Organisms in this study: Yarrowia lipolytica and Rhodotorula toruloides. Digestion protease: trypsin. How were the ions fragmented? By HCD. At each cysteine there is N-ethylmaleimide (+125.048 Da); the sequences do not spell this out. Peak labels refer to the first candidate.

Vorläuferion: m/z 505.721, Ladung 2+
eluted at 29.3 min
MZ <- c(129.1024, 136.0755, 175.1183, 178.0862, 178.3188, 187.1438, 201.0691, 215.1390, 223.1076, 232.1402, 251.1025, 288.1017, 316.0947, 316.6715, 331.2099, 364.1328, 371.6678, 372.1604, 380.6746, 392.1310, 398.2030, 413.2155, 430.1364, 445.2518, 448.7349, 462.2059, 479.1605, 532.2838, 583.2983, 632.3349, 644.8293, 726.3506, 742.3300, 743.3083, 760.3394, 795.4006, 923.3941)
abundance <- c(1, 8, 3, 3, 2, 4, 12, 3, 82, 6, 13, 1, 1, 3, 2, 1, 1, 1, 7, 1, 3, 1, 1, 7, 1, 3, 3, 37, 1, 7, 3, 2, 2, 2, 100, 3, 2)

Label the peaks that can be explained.
  175.1183 y1
  232.1402 y2
  331.2099 y3
  445.2518 y4
  532.2838 y5
  760.3394 y6
  380.6746 y6++
  923.3941 y7
  462.2059 y7++
  251.1025 b2
  479.1605 b3
  742.3300 y6-H2O
  743.3083 y6-NH3
  371.6678 y6-H2O++
  372.1604 y6-NH3++
  223.1076 a2
  288.1017 CS-CO internal
  316.0947 CS internal
  430.1364 CSN internal
  136.0755 imm Y

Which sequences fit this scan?
SYCSNVGR
Conf.: 0.99

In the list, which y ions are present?
y1, y2, y3, y4, y5, y6 and y7.